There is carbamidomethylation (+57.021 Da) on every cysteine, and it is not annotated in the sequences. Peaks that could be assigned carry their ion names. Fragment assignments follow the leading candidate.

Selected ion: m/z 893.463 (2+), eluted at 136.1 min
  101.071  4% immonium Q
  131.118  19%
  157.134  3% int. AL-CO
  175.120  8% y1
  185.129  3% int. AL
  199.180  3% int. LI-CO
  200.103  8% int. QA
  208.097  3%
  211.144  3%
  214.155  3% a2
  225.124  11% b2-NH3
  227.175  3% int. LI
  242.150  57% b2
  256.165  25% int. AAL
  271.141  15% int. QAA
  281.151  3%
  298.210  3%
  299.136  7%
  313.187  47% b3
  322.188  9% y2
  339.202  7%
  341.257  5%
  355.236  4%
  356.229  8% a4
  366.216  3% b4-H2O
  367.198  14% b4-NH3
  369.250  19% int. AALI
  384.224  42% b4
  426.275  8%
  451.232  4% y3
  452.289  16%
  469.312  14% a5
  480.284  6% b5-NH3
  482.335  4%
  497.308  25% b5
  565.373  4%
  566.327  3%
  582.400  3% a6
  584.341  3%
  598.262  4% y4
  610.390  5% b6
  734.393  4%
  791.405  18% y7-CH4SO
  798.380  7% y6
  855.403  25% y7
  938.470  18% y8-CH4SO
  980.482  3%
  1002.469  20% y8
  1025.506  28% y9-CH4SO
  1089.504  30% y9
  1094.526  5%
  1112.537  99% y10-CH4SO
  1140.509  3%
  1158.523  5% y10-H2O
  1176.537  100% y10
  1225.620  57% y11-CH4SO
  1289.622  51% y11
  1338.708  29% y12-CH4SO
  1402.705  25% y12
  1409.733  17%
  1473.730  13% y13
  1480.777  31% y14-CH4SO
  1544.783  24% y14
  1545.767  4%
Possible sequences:
#1 LQAALISSFGSLM[Oxidation]EFR | 0.99
PTMs: oxidation on M13; Molecular formula: C80H128N20O24S; Matched intensity: 88%; Bonds covered: 13 of 15; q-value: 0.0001; Protein: Small ribosomal subunit protein mS43 (MRP1, P10662); Organism: Saccharomyces cerevisiae; Order not fixed by the main ion series: L1-Q2, S11-L12

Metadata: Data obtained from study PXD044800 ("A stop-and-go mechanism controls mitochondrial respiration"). This one is from Saccharomyces cerevisiae. Mitochondria solubilised in digitonin for blue-native PAGE slices, or in Laemmli buffer for SDS-PAGE sections; in-gel tryptic digestion; nano-LC C18 reversed phase; Orbitrap Exploris 480, positive mode, data-dependent HCD MS/MS, label-free. Conditions of this sample: material: mitochondria. Digestion of the proteins employed trypsin. Recorded on Orbitrap Exploris 480.